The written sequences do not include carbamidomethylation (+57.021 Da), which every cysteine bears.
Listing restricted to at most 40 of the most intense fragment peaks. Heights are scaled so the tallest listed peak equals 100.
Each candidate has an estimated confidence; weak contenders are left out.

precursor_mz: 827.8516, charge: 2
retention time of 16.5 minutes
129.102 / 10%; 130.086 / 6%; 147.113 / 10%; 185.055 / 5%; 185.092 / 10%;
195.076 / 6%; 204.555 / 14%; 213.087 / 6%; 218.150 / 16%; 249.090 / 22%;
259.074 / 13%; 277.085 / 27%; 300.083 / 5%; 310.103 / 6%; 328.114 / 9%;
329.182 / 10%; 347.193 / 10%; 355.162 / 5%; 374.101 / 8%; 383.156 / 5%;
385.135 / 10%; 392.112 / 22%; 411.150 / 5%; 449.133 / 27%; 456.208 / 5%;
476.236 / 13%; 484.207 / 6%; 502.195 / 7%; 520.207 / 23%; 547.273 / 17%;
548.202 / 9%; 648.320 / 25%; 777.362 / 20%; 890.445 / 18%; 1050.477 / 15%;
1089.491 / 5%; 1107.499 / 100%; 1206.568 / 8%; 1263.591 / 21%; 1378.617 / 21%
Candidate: M(ox)EDGVGCLETAEEAK
Est. probability: 99%
Modifications: oxidation on M1
Molecular formula: C65H107N17O29S2
Calculated mass: 1653.6862 Da
Precursor mass error: +1.5 ppm
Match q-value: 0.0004
Source protein: Myosin-9 (Myh9, Q8VDD5)
Organism: Mus musculus
Neutral mass: 1653.689 Da
Stretches of unproven order: M1-E2
Fragment matches: 129.102 y1-18, 130.086 y1-17, 147.113 y1, 213.087 b2-64, 218.150 y2, 249.090 a2, 259.074 b2-18, 277.085 b2, 328.114 b3-64, 329.182 y3-18, 347.193 y3, 374.101 b3-18, 385.135 b4-64, 392.112 b3, 449.133 b4, 476.236 y4, 484.207 b5-64, 520.207 a5, 547.273 y5, 548.202 b5, 648.320 y6, 777.362 y7, 890.445 y8, 1050.477 y9, 1089.491 y10-18, 1107.499 y10, 1206.568 y11, 1263.591 y12, 1378.617 y13

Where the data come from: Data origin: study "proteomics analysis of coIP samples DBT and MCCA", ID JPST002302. In terms of species, the sample is from Mus musculus. Sample conditions: treatment: IgG control pull-down. For digestion, trypsin was used. MS instrument: Q Exactive | fragmentation: HCD.